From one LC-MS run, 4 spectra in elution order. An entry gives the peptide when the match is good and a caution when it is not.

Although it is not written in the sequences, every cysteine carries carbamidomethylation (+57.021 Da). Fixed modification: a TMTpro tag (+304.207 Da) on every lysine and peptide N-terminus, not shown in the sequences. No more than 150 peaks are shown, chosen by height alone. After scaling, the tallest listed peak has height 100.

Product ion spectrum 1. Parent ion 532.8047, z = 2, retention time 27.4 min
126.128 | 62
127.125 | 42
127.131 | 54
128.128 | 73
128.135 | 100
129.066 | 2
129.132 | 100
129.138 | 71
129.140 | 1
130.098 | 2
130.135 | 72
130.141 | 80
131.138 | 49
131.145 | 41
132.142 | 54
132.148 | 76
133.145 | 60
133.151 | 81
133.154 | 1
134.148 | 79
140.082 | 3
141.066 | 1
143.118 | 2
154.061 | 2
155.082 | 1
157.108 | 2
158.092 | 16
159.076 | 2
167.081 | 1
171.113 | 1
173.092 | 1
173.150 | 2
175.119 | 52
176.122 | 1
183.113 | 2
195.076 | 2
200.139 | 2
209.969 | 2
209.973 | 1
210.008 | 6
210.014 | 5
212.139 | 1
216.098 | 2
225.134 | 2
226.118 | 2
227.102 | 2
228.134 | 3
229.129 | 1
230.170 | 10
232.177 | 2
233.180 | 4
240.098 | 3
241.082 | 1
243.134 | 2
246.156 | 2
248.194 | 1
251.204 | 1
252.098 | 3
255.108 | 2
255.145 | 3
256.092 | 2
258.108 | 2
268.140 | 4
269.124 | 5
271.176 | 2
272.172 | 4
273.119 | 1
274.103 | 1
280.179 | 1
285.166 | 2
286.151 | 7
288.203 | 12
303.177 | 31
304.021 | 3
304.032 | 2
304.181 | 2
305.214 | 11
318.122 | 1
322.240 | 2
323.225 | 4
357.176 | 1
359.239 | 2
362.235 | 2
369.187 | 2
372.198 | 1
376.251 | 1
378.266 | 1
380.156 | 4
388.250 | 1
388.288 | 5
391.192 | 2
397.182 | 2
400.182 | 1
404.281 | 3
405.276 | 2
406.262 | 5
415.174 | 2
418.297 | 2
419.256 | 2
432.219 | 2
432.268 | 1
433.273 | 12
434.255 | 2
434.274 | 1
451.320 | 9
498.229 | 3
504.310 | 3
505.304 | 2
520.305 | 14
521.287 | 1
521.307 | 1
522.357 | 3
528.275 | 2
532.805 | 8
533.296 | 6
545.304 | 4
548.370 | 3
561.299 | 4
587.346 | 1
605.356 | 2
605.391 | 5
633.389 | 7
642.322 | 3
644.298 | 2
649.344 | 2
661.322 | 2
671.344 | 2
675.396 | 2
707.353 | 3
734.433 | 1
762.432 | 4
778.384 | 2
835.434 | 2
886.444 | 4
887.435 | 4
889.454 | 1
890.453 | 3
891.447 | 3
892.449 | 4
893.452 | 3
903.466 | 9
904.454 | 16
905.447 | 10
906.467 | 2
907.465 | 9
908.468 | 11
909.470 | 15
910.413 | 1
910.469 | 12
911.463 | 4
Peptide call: no reliable match
Observed mass: 1063.595 Da

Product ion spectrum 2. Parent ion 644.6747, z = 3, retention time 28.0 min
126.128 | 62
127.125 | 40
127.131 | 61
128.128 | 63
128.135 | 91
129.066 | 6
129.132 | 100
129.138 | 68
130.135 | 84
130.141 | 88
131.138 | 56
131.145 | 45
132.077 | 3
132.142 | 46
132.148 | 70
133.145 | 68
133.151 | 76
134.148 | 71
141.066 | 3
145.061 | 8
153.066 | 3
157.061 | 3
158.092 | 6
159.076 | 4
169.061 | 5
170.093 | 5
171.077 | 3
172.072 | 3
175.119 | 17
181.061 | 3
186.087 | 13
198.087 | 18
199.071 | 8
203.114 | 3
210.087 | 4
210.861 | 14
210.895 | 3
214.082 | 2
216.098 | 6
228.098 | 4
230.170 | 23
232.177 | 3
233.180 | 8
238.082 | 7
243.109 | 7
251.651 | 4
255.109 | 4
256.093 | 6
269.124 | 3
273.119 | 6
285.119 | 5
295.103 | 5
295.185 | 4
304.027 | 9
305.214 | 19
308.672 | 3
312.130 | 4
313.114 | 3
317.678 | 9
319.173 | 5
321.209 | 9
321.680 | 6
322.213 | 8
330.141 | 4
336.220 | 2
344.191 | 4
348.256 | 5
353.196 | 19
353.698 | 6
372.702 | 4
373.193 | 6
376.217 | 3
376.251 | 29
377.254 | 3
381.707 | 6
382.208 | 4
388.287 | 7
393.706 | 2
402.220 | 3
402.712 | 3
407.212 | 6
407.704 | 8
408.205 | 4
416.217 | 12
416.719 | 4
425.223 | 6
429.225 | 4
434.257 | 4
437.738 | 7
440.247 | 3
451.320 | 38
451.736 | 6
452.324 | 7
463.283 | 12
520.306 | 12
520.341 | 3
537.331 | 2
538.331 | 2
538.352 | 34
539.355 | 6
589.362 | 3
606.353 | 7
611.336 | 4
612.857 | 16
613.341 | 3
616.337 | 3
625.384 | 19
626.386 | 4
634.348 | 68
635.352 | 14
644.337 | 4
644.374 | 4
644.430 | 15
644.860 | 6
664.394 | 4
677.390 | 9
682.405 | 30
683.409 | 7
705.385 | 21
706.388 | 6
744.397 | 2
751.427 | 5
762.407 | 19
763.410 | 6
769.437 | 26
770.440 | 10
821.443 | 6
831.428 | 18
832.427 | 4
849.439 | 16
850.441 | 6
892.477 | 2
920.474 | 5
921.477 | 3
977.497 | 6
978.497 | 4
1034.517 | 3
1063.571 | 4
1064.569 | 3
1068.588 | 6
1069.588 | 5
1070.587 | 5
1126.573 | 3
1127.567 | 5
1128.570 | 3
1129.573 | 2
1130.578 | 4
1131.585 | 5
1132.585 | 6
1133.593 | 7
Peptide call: no confident match
Observed mass: 1931.002 Da

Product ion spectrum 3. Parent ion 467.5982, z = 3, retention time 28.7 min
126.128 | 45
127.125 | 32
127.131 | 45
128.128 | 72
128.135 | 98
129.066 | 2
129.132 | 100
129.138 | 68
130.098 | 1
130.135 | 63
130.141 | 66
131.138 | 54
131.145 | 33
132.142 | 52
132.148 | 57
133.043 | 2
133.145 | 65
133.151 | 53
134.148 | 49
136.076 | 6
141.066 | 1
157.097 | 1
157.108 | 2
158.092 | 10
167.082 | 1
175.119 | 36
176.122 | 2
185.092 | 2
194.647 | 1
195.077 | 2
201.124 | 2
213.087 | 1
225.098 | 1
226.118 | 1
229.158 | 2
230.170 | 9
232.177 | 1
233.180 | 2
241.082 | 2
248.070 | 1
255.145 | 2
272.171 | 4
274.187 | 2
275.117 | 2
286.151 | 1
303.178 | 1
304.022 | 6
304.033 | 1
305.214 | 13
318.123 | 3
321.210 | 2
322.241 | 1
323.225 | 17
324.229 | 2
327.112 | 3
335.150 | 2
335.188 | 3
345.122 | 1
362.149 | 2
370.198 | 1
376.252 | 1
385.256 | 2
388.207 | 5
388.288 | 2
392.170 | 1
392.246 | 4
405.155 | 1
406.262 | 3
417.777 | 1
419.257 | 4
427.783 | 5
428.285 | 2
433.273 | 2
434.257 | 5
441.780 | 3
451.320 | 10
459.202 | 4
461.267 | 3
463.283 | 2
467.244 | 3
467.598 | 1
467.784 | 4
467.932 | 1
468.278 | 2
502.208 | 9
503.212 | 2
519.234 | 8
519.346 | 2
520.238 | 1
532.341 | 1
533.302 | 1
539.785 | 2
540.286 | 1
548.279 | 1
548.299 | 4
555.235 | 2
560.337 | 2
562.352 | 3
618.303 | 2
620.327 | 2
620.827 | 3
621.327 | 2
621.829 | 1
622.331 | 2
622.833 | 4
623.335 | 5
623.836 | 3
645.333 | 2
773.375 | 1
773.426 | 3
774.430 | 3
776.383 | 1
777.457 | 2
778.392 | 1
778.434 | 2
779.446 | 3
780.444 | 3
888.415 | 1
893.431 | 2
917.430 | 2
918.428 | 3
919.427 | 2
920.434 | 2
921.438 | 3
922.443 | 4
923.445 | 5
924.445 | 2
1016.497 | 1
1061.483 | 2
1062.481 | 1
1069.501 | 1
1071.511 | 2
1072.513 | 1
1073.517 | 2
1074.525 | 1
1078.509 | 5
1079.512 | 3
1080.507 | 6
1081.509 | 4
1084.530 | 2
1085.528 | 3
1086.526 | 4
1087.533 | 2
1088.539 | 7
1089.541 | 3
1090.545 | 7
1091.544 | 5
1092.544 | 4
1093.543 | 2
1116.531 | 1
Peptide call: not identified
Observed mass: 1399.773 Da

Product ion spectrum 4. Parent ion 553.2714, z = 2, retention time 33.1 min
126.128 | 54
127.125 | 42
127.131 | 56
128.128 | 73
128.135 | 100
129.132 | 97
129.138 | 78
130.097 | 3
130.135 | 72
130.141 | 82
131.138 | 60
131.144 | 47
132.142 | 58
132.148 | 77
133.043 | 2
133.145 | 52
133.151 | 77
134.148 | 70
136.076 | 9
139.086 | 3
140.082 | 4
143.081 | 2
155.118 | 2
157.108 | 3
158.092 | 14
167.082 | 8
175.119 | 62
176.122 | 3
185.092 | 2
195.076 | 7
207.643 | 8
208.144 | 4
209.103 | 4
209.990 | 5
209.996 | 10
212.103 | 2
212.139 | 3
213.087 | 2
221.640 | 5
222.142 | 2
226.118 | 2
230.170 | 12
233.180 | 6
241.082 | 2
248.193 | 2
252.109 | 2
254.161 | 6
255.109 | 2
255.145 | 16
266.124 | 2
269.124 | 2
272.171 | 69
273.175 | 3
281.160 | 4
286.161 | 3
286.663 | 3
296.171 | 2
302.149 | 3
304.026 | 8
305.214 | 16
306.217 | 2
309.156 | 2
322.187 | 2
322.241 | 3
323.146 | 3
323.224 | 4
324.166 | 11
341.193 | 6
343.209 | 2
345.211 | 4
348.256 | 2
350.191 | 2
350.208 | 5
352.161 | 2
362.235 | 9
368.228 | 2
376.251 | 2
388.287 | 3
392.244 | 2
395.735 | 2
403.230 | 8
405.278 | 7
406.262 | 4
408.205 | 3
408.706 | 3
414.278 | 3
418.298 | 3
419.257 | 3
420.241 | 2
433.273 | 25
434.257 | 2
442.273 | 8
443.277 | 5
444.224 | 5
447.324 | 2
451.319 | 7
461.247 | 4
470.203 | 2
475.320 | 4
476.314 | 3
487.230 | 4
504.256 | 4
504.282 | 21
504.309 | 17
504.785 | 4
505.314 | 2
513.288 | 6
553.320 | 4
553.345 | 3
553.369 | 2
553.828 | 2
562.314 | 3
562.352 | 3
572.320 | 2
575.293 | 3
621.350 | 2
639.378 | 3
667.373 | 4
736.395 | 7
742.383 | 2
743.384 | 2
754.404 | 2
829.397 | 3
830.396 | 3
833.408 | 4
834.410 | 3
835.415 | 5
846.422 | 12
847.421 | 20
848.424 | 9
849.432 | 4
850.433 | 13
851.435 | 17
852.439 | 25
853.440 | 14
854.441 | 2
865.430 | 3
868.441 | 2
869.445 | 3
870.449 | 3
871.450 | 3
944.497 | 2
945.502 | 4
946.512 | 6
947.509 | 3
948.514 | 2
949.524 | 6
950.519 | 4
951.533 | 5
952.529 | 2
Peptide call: unidentified
Observed mass: 1104.528 Da

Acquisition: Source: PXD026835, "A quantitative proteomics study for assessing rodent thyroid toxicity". The specimen is from Rattus norvegicus. Male Wistar rats were fed the direct thyroid toxicant propylthiouracil or the indirect toxicant phenytoin at two doses for 2 or 4 weeks, or 4 weeks plus 2 weeks recovery, with vehicle-diet controls, to study thyroid toxicity by multi-omics. Liver and thyroid proteomes were measured in TMTpro 16-plex mixes, each combining treatment groups, controls and a pooled reference. The runs here are the two fractions of one liver TMT mix. Tissue lysed in RIPA buffer with inhibitors; SP3 digestion with trypsin; TMTpro 16-plex labelling; two fractions; nano-LC (UltiMate 3000, NanoMate ESI) on Q Exactive HF, top-15 data-dependent acquisition. Digestion protease: trypsin. Instrument = Q Exactive HF; fragmentation = HCD.